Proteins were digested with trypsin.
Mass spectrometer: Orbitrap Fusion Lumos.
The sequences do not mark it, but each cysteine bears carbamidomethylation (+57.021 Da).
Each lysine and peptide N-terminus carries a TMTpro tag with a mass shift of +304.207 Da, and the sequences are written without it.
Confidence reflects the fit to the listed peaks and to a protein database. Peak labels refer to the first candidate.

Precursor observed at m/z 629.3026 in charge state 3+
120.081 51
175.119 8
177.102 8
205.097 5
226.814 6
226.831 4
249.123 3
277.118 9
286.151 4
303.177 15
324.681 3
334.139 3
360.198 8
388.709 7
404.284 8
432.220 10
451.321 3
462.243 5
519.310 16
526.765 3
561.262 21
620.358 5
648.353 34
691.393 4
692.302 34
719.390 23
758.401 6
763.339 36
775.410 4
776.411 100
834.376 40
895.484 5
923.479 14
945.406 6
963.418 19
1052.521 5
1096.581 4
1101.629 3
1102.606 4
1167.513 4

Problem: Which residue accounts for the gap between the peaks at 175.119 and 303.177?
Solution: Delta = 128.058; match: glutamine (Q) (residue mass 128.059).

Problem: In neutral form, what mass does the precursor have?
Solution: 1884.886 Da, i.e. (m/z − 1.00728) × 3.

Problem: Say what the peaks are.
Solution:
ion	m/z
y1 +R	175.12
y2 +Q	303.18
y3 +E	432.22
y4 +E	561.26
y5 +M	692.30
y6 +A	763.34
y7 +A	834.38
y8 +E	963.42
y10 +GF	1167.51
b1 +V	404.28
b2 +D	519.31
b3 +E	648.35
b4 +A	719.39
b5 +G	776.41
b6 +F	923.48
b7 +E	1052.52
y2-NH3	286.15
y8-H2O	945.41
b5-H2O	758.40
a3	620.36
a4	691.39
a6	895.48
internal GF-CO	177.10
internal GF	205.10
internal FE-CO	249.12
internal FE	277.12
internal GFE	334.14
immonium F	120.08

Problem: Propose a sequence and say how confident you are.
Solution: VDEAGFEAAMEEQR [99%]

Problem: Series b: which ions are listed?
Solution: b1, b2, b3, b4, b5, b6 and b7.